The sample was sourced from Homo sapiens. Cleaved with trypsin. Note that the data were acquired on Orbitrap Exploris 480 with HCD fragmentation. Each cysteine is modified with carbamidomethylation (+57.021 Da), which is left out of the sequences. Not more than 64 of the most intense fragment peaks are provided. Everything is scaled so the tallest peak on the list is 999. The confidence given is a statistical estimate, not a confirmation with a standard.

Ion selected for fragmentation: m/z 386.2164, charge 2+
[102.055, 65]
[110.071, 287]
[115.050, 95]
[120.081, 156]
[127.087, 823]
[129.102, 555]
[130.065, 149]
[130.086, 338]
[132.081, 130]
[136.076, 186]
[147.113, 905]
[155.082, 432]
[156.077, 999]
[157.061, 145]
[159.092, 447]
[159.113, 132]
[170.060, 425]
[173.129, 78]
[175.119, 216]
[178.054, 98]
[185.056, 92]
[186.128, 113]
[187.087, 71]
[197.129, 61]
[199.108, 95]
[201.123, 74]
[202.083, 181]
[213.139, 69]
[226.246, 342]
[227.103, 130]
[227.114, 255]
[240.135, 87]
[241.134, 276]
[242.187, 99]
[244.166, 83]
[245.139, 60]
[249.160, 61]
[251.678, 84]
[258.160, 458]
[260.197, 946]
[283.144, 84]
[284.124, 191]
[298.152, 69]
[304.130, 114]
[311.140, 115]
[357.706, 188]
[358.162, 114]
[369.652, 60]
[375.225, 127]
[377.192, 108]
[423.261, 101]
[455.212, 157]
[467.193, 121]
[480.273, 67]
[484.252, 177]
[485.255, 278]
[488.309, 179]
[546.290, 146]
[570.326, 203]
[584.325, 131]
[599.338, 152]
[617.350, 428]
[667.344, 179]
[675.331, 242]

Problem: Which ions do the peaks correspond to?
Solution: y1 +K at 147.113, y2 +I at 260.197, y3 +D at 375.225, y4 +I at 488.309, y5 +E at 617.350, y6++ +P at 357.706, b2 +GP at 155.082, b3 +E at 284.124, y1-H2O at 129.102, y1-NH3 at 130.086, y2-H2O at 242.187, y5-H2O at 599.338, a2 at 127.087, EID internal at 358.162, PEID internal at 455.212, imm. E at 102.055

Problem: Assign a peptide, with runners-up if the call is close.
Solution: GPEIDIK 90%

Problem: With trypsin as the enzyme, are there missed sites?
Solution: None present.

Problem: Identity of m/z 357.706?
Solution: m/z 357.706 corresponds to y6++, i.e. the last 6 residues (PEIDIK), charge 2+.

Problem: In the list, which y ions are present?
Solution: y1, y2, y3, y4, y5 and y6.

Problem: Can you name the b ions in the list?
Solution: b2 and b3.